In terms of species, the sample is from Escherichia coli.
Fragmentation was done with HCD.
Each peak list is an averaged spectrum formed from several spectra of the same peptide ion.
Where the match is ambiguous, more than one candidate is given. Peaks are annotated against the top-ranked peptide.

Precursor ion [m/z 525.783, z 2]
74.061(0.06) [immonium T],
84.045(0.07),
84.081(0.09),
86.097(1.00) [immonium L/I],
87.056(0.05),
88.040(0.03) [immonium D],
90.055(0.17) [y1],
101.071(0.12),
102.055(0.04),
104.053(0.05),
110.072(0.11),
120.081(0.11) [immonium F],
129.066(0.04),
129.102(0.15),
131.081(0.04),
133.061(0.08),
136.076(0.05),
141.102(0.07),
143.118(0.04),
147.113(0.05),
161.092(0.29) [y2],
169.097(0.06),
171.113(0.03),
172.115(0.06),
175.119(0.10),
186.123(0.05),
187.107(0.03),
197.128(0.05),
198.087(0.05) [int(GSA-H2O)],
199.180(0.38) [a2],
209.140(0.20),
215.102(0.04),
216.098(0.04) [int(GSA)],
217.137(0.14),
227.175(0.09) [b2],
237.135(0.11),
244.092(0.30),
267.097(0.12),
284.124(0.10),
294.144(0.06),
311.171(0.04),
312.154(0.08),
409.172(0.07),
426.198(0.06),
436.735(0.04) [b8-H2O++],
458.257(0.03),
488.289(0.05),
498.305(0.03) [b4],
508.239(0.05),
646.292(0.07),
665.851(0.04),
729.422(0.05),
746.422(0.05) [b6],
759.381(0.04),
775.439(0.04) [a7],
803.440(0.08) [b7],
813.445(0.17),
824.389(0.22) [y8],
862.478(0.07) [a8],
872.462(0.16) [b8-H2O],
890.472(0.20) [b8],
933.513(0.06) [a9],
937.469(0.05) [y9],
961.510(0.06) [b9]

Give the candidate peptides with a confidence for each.
LIDRFTGSAA, secure, 99%

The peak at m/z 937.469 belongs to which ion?
m/z 937.469: y9, the last 9 residues (IDRFTGSAA), charge 1+.

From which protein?
Probable protease SohB (sohB, P0AG14), residues 321 to 330.

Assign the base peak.
It is immonium L/I at m/z 86.097: the immonium ion of leucine or isoleucine.